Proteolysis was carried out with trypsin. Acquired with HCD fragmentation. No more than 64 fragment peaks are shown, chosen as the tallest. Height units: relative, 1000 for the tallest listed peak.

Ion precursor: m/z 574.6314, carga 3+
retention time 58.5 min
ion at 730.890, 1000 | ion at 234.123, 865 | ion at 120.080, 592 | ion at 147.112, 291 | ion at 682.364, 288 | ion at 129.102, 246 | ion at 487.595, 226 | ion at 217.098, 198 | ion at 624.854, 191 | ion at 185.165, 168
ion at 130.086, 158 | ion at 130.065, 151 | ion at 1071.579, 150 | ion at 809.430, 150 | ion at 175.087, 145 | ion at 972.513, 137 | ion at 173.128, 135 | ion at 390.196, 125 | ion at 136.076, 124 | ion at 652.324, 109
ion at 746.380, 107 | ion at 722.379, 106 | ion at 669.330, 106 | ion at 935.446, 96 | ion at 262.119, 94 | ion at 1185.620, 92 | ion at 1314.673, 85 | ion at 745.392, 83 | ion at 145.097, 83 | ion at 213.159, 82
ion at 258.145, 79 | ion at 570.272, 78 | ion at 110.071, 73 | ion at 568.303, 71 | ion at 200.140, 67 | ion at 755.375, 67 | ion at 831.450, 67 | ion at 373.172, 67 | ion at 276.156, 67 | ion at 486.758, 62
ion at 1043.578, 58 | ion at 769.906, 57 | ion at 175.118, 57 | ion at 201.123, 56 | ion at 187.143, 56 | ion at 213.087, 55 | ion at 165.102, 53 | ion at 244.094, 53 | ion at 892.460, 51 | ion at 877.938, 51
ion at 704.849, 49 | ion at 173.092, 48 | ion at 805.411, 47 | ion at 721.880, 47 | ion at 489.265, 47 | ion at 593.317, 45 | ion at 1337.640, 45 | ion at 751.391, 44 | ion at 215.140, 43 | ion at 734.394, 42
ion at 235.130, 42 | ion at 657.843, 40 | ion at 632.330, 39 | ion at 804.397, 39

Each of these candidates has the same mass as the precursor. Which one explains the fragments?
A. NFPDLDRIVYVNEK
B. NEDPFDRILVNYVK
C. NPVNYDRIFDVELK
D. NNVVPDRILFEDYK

Option: A; peptide: NFPDLDRIVYVNEK. Matched b and y ions by option: 11 for A, 2 for B, 2 for C and 1 for D.

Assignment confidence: 99%
Interpreted peaks:
ion	m/z
immonium F	120.08
y_1-18	129.10
y_1-17	130.09
immonium Y	136.08
y_1	147.11
internal-IV-28	185.17
internal-PD	213.09
internal-IV	213.16
a_2	234.12
internal-NE	244.09
y_2-18	258.15
b_2	262.12
y_2	276.16
y_3-17	373.17
y_3	390.20
y_12^3+	487.60
y_4	489.27
y_9^2+	568.30
y_10^2+	624.85
y_5	652.32
b_11-18^2+	657.84
y_11^2+	682.36
y_12-18^2+	721.88
y_12-17^2+	722.38
y_12^2+	730.89
y_6	751.39
b_11-18	1314.67